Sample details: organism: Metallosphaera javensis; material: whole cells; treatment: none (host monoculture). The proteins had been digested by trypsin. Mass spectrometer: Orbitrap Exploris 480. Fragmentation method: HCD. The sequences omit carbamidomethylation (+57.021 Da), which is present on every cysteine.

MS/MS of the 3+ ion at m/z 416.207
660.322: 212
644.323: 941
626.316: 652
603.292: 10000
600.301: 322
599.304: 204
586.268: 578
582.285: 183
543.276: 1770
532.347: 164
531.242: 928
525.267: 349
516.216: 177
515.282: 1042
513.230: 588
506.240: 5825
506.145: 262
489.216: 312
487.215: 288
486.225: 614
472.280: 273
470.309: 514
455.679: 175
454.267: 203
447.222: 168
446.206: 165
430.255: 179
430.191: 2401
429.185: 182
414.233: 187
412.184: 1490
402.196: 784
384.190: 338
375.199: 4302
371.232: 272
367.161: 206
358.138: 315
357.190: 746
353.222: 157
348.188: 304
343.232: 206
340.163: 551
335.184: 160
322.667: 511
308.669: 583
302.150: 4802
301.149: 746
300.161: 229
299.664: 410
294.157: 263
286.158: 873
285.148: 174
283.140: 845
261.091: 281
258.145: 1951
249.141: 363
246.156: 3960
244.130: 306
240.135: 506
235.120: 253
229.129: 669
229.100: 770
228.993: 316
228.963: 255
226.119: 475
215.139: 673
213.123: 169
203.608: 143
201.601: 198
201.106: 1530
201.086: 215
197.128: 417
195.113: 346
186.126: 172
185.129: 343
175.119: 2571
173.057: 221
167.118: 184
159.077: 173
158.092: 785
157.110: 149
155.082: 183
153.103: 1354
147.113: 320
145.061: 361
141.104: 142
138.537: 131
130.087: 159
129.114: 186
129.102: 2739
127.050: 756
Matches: {"GDKEITPMEAR": 0.99}
Modifications: none | Cleavages seen: 9 of 10 | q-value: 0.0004
Identified fragments:
603.292 y(5)
506.240 y(4)
302.150 y(5) 2+
375.199 y(3)
246.156 y(2)
175.119 y(1)
430.191 b(4)
258.145 int(KE)
543.276 b(5)
201.106 int(PM-CO)
412.184 b(4)-H2O
515.282 a(5)
644.323 b(6)
283.140 b(3)-H2O
158.092 y(1)-NH3
402.196 a(4)
229.100 int(PM)
301.149 b(3)
357.190 y(3)-H2O
215.139 int(IT)
229.129 y(2)-NH3
626.316 b(6)-H2O
586.268 y(5)-NH3
322.667 b(6) 2+
240.135 int(KE-H2O)
197.128 int(IT-H2O)
145.061 a(2)
525.267 b(5)-H2O
489.216 y(4)-NH3
244.130 int(DK)
261.091 int(ME)
472.280 int(KEIT)
371.232 int(KEI)
173.057 b(2)
201.086 int(EA)
129.114 immonium R
157.110 y(1)-H2O